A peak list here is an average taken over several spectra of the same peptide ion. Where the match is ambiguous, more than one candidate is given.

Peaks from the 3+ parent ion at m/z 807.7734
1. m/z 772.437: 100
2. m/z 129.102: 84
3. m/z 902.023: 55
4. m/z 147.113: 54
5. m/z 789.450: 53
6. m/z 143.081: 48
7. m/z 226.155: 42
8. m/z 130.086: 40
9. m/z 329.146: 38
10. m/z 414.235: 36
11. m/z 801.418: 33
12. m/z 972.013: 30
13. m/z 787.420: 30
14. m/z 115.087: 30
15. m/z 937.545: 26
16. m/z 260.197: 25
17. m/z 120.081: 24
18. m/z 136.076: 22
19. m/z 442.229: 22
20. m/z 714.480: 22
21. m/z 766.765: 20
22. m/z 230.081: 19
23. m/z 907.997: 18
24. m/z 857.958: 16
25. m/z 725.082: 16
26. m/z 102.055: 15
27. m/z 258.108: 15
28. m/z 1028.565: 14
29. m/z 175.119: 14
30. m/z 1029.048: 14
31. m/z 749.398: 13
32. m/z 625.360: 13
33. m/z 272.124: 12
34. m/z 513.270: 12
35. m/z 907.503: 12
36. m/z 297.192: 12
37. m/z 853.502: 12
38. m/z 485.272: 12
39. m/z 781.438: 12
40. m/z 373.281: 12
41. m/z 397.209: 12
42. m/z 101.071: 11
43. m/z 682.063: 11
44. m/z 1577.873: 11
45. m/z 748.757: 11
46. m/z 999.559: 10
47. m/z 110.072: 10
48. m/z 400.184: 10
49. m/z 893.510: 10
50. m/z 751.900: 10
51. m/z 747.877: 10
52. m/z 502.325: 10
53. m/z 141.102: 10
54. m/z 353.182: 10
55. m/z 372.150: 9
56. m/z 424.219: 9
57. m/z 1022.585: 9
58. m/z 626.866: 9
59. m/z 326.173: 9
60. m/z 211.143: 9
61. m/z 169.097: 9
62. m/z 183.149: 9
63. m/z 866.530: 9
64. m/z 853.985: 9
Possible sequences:
1. AAEGIAPK[Acetyl]PLDANQM[Oxidation]AALVELLK - 0.90
Modified residues: acetylation on K8 and oxidation on M15 | Calculated monoisotopic mass: 2420.2985 Da | Explained intensity: 40% | Bond coverage: 10 of 22 | Protein's organism: Escherichia coli | Order not fixed by the main ion series: P7-A17, L18-V19
Fragment assignments: 129.102 -> y1-H2O, 147.113 -> y1, 143.081 -> b2, 130.086 -> y1-NH3, 329.146 -> b4, 414.235 -> a5, 115.087 -> a2, 260.197 -> y2, 442.229 -> b5, 714.480 -> y6, 102.055 -> imm. E, 258.108 -> int. AEG, 272.124 -> b3, 513.270 -> b6, 485.272 -> a6, 373.281 -> y3, 397.209 -> int. PLDA, 101.071 -> imm. Q, 1577.873 -> y15-CH4SO, 502.325 -> y4, 424.219 -> b5-H2O, 326.173 -> int. PLD

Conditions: This sample is of Escherichia coli origin. Fragmentation technique: HCD.